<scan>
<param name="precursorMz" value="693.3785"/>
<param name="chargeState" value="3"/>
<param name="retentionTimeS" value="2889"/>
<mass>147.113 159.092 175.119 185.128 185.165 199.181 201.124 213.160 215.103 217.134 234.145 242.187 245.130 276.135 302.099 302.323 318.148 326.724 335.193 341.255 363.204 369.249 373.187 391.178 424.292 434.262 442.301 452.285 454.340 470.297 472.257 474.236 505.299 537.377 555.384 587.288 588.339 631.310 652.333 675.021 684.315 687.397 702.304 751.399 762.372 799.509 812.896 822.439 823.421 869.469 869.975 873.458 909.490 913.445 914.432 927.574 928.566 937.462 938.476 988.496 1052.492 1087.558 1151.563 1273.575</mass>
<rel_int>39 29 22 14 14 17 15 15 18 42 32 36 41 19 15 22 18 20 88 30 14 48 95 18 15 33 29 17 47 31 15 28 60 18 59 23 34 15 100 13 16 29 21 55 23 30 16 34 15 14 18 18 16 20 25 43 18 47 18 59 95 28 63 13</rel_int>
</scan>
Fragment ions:
| m/z | ion |
|---|---|
| 147.113 | y1 +K |
| 234.145 | y2 +S |
| 335.193 | y3 +T |
| 434.262 | y4 +V |
| 505.299 | y5 +A |
| 652.333 | y6 +M[+15.9949] |
| 751.399 | y7 +V |
| 822.439 | y8 +A |
| 937.462 | y9 +D |
| 1052.492 | y10 +D |
| 1151.563 | y11 +V |
| 762.372 | y14²⁺ +PFQ |
| 812.896 | y15²⁺ +T |
| 242.187 | b2 +LK |
| 341.255 | b3 +V |
| 454.340 | b4 +L |
| 555.384 | b5 +T |
| 326.724 | b6²⁺ +P |
| 799.509 | b7 +F |
| 927.574 | b8 +Q |
| 159.092 | y3-H2O²⁺ |
| 588.339 | y6-CH4SO |
| 988.496 | y10-CH4SO |
| 1087.558 | y11-CH4SO |
| 631.310 | y12-H2O²⁺ |
| 537.377 | b5-H2O |
| 185.165 | internal VL-CO |
| 201.124 | internal VT |
| 213.160 | internal VL |
| 215.103 | internal VD |
| 217.134 | internal PF-CO |
| 245.130 | internal PF |
| 276.135 | internal FQ |
| 302.099 | internal DDA |
| 318.148 | internal AVM[+15.9949] |
| 373.187 | internal PFQ |
| 442.301 | internal KVLT |
| 472.257 | internal PFQV |
| 474.236 | internal TPFQ |
| 702.304 | internal PFQVDD |
Likeliest peptide: LKVLTPFQVDDAVM[+15.9949]AVTSK [firm, 99%]
Modified residues: oxidation on M14 | Calculated mass: 2077.1129 Da | Precursor error: +0.4 ppm

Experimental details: Organism: Giardia duodenalis assemblage B. Enzymatic digestion was performed using trypsin. Peptides were fragmented with HCD and the spectra were recorded on Q Exactive HF.